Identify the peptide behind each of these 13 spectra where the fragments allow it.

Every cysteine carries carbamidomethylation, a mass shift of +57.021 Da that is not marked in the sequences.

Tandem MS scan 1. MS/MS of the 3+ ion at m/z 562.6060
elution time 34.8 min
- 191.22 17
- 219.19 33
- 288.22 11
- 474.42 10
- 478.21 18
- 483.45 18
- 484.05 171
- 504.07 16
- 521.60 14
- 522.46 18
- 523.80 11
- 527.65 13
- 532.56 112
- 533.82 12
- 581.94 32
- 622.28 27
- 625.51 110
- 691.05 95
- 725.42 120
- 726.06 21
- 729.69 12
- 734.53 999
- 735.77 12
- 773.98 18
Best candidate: SMSMSVGERVTLTCK
How sure: 99%
Could also be: none
Bond coverage: 6 of 14; Measured neutral mass: 1684.796 Da; Order not shown by the fragments: S1-M2, G7-V10, T11-K15
Assignments:
622.28	y5+
532.56	y9++
581.94	y10++
625.51	y11++
691.05	y12++
734.53	y13++
219.19	b2+
725.42	y13-H2O++
484.05	y13-H2O+++

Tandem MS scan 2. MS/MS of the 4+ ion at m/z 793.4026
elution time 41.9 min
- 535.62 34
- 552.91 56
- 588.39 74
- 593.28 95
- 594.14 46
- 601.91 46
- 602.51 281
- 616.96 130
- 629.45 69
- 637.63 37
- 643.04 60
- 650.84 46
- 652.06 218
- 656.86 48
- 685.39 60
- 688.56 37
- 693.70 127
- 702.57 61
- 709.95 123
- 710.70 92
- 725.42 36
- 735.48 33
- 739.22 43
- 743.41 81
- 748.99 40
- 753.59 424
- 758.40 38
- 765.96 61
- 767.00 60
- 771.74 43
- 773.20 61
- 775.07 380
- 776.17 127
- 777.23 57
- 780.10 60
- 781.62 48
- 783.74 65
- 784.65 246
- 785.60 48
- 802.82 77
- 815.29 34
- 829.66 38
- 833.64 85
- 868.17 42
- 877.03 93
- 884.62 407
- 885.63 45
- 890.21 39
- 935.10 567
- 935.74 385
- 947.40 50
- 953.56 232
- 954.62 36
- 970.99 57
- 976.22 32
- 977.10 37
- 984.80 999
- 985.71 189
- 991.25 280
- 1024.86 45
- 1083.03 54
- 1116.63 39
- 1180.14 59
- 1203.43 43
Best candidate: VTLTCKASENVVTYVSWYQQKPEQSPK
How sure: 99%
Could also be: none
Bond coverage: 9 of 26; Measured neutral mass: 3169.581 Da; Order not shown by the fragments: V1-T2, T4-V11, Y14-V15, Y18-P22, E23-K27
Assignments:
588.39	y5+
616.96	y10++
709.95	y11++
753.59	y12++
884.62	y14++
935.10	y15++
984.80	y16++
953.56	y24+++
991.25	y25+++
602.51	b11++
652.06	b12++
833.64	b15++
877.03	b16++
775.07	b14-H2O++

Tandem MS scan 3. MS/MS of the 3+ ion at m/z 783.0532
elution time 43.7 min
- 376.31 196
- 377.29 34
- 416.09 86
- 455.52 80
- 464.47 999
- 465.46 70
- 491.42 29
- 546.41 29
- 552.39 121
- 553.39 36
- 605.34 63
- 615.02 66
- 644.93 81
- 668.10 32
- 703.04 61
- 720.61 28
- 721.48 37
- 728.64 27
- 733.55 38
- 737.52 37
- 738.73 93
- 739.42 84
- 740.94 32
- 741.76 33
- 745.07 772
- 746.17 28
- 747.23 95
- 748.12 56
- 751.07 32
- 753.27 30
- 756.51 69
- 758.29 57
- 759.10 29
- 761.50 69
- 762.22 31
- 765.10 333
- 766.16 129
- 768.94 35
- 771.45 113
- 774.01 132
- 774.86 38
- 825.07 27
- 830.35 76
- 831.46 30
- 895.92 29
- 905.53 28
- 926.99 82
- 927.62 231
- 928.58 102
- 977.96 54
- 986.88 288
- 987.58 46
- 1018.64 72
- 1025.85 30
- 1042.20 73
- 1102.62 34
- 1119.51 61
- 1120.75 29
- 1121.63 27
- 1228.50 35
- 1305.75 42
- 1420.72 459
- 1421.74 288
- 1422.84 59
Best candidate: DRTANSIFLTWDPPKNDGGSR
How sure: 99%
Could also be: none
Bond coverage: 10 of 20; Measured neutral mass: 2346.138 Da; Order not shown by the fragments: R2-I7, P14-K15, N16-D17, G18-R21
Assignments:
376.31	y4+
605.34	y6+
830.35	y8+
927.62	y9+
464.47	y9++
1228.50	y11+
615.02	y11++
745.07	y20+++
758.29	b7+
905.53	b8+
1018.64	b9+
1119.51	b10+
1305.75	b11+
1420.72	b12+
986.88	b17++
416.09	y8++ or a4+
377.29	y4+ isotope
759.10	b7+ isotope
831.46	y8+ isotope
928.58	y9+ isotope
1421.74	b12+ isotope

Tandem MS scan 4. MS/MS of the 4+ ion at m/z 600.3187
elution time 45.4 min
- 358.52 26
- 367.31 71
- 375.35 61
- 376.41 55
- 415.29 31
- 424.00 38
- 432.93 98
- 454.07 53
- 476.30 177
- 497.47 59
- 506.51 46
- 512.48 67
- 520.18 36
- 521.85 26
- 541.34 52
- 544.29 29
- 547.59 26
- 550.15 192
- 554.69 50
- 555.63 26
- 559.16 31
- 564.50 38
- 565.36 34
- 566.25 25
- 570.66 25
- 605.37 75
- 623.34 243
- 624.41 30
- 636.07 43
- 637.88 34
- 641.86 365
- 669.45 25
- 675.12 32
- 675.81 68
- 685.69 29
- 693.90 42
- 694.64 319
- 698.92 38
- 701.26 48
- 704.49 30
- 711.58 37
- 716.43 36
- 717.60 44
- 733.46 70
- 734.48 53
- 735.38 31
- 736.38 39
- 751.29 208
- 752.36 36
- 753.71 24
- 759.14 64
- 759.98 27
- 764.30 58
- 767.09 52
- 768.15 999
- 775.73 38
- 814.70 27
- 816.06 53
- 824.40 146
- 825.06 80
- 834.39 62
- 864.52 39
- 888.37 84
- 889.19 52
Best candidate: FTISRDNPKNTLFLQM[+15.9949]TSLR
How sure: 75%
Could also be: FTISRDNPKNTLFLQM[+15.9949]TSIR [25%]
The I/L forms fit the peaks equally well.
Measured neutral mass: 2397.246 Da
Assignments (top candidate):
375.35	y3+
476.30	y4+
623.34	y5+
864.52	y7+
432.93	y7++
834.39	b7+
694.64	b12++
768.15	b13++
824.40	b14++
550.15	b14+++
641.86	b16+++
751.29	y6+ or y19+++
888.37	b15++ or y15-H2O++
624.41	y5+ isotope

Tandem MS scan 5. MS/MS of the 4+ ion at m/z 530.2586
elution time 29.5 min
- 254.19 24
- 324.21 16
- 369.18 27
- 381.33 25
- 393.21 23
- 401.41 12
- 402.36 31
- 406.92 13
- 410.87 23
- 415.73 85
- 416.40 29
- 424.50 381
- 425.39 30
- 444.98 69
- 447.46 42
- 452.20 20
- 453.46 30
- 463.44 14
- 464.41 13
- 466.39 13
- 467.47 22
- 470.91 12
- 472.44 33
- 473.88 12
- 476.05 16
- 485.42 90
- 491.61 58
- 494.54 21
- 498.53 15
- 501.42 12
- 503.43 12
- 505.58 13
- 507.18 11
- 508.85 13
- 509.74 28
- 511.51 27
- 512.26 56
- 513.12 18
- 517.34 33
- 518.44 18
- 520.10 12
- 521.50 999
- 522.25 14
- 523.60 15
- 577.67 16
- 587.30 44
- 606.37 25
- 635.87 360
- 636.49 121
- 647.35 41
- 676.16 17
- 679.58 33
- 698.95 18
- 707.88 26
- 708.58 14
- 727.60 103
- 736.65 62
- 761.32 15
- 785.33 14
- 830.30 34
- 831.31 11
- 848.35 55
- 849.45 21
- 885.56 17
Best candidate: RPDYDGGSPNLSYHVERR
How sure: 99%
Could also be: none
Bond coverage: 5 of 17; Measured neutral mass: 2117.005 Da; Order not shown by the fragments: R1-P2, Y4-D5, G7-S8, P9-R18
Assignments:
635.87	y10++
707.88	y12++
736.65	y13++
254.19	b2+
369.18	b3+
647.35	b5+
848.35	b8+
727.60	y13-H2O++
485.42	y13-H2O+++
415.73	b8-H2O++
521.50	b10-H2O++
424.50	y10+++ or b8++
849.45	b8+ isotope

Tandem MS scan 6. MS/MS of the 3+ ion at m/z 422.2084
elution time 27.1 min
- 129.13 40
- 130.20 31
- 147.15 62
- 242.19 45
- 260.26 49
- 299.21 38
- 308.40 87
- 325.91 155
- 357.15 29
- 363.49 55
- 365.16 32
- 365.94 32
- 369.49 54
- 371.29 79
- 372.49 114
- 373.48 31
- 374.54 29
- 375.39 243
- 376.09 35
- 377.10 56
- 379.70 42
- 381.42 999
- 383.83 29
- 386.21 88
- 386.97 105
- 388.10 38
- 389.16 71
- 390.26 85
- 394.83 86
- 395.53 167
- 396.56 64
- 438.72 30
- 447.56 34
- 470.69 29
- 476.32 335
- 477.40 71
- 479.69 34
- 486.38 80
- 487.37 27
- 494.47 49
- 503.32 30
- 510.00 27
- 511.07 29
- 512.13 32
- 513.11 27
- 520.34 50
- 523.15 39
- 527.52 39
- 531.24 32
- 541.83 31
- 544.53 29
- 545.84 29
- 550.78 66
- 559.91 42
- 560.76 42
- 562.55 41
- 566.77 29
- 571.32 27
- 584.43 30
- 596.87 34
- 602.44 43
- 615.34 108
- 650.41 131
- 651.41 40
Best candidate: KLEDECTELK
How sure: 99%
Could also be: none
Bond coverage: 4 of 9; Measured neutral mass: 1263.603 Da; Order not shown by the fragments: K1-D4, C6-E8
Assignments:
147.15	y1+
260.26	y2+
650.41	y5+
325.91	y5++
390.26	y6++
486.38	b4+
615.34	b5+
308.40	b5++
381.42	y6-H2O++
487.37	b4+ isotope
651.41	y5+ isotope

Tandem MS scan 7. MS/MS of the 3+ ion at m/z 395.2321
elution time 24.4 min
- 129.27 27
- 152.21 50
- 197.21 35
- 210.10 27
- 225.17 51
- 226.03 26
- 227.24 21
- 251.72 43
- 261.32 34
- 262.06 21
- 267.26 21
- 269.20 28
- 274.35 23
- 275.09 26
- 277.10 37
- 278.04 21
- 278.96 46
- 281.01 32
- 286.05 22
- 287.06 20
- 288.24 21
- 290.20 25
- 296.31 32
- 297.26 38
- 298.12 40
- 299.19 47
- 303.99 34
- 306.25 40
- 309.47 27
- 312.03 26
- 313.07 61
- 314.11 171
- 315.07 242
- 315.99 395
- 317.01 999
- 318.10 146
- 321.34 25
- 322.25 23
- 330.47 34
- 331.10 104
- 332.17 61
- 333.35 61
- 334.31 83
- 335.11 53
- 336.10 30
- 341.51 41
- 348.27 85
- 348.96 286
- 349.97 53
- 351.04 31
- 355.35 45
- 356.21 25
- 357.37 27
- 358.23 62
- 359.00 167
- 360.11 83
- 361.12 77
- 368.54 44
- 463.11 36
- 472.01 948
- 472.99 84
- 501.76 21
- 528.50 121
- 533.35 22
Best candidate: KIPEVDKAQR
How sure: 95%
Could also be: none
Bond coverage: 3 of 9; Measured neutral mass: 1182.674 Da; Order not shown by the fragments: P3-E4, V5-R10
Assignments:
359.00	y6++
472.01	y8++
315.07	y8+++
528.50	y9++

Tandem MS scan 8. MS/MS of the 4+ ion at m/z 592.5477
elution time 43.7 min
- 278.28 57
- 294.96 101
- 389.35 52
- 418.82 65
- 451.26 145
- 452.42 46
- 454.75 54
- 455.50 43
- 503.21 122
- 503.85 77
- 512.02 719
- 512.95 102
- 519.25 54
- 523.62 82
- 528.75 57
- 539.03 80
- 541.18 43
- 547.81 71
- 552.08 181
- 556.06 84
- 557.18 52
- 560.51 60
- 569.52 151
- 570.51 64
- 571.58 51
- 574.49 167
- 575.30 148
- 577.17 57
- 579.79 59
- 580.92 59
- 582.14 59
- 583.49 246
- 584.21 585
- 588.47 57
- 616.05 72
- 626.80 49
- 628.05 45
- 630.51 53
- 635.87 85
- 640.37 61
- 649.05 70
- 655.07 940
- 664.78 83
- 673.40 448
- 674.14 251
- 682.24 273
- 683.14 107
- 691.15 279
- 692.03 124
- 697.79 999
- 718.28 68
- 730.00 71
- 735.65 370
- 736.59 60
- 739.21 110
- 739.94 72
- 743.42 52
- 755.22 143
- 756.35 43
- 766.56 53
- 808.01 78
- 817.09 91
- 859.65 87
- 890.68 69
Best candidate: YNKGPWLKQDDWTFHYLR
How sure: 99%
Could also be: none
Bond coverage: 12 of 17; Measured neutral mass: 2366.162 Da; Order not shown by the fragments: Y1-N2, W6-L7, Q9-D10, Y16-R18
Assignments:
451.26	y3+
294.96	y4++
735.65	y5+
512.02	y7++
569.52	y8++
691.15	y10++
755.22	y11++
635.87	y14+++
655.07	y15+++
697.79	y16+++
278.28	b2+
560.51	b5+
859.65	b7+
616.05	b10++
673.40	b11++
766.56	b12++
817.09	b13++
890.68	b14++
389.35	b3-NH3+
452.42	y3+ isotope
736.59	y5+ isotope

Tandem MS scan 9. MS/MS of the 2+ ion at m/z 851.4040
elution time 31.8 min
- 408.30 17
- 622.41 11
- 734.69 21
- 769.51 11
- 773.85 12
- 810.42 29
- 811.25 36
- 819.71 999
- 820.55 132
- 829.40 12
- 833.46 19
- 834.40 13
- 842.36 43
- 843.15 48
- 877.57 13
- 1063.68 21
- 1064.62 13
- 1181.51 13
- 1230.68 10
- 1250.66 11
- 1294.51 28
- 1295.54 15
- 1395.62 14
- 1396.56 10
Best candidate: SM[+15.9949]SMSVGERVTLTCK
How sure: 50%
Could also be: SMSM[+15.9949]SVGERVTLTCK [40%]
Too few site-determining ions to place the modification firmly.
Measured neutral mass: 1700.793 Da
Assignments (top candidate):
408.30	y3+
622.41	y5+
1063.68	y9+
734.69	y13++
1294.51	b12+
842.36	precursor-H2O++
1064.62	y9+ isotope
1295.54	b12+ isotope

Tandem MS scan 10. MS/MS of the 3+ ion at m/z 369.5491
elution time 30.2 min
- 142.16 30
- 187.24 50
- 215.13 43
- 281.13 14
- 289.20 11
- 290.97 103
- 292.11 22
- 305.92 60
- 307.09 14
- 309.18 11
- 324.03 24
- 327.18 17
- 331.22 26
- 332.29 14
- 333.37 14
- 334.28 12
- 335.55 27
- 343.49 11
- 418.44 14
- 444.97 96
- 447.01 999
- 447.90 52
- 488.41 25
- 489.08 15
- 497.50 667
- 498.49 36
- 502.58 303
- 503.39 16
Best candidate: ITGYIVERR
How sure: 75%
Could also be: anything else [25%]
Measured neutral mass: 1105.625 Da
Assignments:
331.22	y2+
447.01	y7++
497.50	y8++
215.13	b2+
488.41	y8-H2O++

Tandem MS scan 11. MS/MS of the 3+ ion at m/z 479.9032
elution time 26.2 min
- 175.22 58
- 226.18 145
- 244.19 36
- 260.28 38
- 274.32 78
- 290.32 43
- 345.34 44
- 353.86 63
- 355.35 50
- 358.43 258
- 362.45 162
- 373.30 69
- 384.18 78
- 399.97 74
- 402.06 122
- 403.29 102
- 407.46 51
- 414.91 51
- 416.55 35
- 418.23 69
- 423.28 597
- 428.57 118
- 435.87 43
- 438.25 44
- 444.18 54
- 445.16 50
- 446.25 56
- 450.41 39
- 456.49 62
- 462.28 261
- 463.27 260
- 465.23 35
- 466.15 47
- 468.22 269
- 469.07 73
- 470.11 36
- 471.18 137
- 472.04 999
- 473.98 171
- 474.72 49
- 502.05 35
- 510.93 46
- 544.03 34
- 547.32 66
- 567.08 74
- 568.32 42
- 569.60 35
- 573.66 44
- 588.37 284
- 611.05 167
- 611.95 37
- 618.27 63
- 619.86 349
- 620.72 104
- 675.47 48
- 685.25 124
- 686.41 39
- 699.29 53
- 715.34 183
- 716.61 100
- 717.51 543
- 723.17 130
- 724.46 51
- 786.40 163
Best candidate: AQEHQEPAESALK
How sure: 75%
Could also be: anything else [25%]
Measured neutral mass: 1436.688 Da
Assignments:
260.28	y2+
418.23	y4+
547.32	y5+
618.27	y6+
715.34	y7+
358.43	y7++
619.86	y11++
466.15	b4+
723.17	b6+
362.45	b6++
446.25	b8++
473.98	precursor-H2O+++

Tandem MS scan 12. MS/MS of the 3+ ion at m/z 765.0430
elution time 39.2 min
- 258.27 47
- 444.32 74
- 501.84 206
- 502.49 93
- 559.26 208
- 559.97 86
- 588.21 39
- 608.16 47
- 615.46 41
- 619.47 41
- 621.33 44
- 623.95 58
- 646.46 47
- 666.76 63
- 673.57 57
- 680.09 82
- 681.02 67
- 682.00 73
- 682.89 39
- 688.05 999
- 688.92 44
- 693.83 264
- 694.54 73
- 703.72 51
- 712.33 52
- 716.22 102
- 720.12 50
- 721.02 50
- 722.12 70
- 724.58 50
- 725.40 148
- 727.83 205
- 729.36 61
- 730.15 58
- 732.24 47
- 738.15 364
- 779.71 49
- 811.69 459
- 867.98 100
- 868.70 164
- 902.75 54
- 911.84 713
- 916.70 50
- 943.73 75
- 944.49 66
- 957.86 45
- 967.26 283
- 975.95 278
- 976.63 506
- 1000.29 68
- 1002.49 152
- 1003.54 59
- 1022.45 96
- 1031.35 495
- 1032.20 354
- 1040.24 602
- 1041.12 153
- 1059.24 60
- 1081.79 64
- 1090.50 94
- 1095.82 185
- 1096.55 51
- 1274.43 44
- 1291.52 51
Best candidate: unidentified
Measured neutral mass: 2292.107 Da

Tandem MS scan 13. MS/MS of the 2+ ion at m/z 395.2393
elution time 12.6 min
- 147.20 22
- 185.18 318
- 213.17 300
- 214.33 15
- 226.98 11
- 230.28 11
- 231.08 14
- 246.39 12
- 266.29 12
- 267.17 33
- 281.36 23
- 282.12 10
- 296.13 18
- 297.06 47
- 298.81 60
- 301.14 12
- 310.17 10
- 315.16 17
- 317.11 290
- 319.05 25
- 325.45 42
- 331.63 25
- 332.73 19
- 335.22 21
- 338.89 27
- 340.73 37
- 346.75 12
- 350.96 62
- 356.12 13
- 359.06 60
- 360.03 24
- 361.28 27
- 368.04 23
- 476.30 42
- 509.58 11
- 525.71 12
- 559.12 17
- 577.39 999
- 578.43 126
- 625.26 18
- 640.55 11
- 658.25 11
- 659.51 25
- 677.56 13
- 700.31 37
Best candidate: unknown
Measured neutral mass: 788.464 Da

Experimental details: Species sampled: Mus musculus. The study maps proteins that bind the cardiac ryanodine receptor RyR2 in mouse ventricles and asks how phosphorylation at serine 2814 changes these interactions. Wild-type ventricular lysates were pulled down with anti-RyR2 antibody, IgG isotype control or beads only. Parallel anti-RyR2 pull-downs were done from wild-type, S2814A (non-phosphorylatable) and S2814D (phosphomimetic) knock-in mice. Sample conditions: material: heart ventricle lysate; treatment: IgG isotype control antibody. Digestion: trypsin. Mass spectrometer LTQ Orbitrap Discovery, fragmentation CID. Fragment masses are of low resolution, good to about 0.5 m/z.